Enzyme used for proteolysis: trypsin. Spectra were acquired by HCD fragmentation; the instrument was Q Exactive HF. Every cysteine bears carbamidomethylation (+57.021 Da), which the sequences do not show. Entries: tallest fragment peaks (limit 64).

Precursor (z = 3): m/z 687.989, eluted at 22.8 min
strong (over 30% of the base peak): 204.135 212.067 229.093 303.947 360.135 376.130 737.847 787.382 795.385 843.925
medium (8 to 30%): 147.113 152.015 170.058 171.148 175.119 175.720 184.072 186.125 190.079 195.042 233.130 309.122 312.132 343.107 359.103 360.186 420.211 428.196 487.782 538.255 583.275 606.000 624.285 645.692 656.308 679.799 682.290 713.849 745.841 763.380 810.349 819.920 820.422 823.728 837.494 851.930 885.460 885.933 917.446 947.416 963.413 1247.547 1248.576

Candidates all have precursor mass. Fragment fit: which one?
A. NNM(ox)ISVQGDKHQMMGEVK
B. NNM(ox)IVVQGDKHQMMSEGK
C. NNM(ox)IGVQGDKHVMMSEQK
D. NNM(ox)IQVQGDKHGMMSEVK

Best fit: B
Count the b and y ions that match: 6 for A, 15 for B, 6 for C and 6 for D.

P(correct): 0.99
Peaks accounted for:
b(2)	229.093
b(2)-NH3	212.067
y(13)++	737.847
y(15)++	843.925
b(3)	376.130
y(2)	204.135
y(14)++	787.382
y(4)	420.211
b(3)-NH3	359.103
y(6)	682.290
y(16)++	917.446
y(11)	1247.547
y(11)++	624.285
y(9)++	538.255
y(12)-NH3++	679.799
y(7)	810.349
y(8)	947.416
y(1)	147.113
b(3)-CH4SO	312.132
y(2)-H2O	186.125